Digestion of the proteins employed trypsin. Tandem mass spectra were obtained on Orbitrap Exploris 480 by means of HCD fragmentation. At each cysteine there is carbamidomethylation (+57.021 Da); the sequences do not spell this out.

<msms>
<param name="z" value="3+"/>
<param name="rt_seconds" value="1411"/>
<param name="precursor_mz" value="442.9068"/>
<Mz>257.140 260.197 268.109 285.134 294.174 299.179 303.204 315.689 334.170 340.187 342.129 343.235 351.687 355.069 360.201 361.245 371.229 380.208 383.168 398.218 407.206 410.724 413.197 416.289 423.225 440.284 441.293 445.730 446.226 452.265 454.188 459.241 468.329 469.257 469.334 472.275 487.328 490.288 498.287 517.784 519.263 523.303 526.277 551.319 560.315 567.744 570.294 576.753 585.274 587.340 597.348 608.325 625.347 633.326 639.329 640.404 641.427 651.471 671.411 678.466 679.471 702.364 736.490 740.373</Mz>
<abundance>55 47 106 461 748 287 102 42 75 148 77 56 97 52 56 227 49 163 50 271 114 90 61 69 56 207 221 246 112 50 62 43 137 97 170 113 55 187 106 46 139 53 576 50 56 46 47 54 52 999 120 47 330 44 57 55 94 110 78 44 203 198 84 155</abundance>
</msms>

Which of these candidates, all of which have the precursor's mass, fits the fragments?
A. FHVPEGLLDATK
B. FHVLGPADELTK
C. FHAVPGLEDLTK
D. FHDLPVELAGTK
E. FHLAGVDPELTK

Answer: E

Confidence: 0.99
Ion assignments: y5 at 587.340, y5++ at 294.174, b5 at 526.277, b2 at 285.134, b6 at 625.347, b3 at 398.218, y3 at 361.245, y6 at 702.364, y4 at 490.288, b3-H2O at 380.208, b7 at 740.373, int(PEL) at 340.187, a6 at 597.348, y4-H2O at 472.275, b4 at 469.257, y6++ at 351.687, int(DPE) at 342.129, y3-H2O at 343.235, a2 at 257.140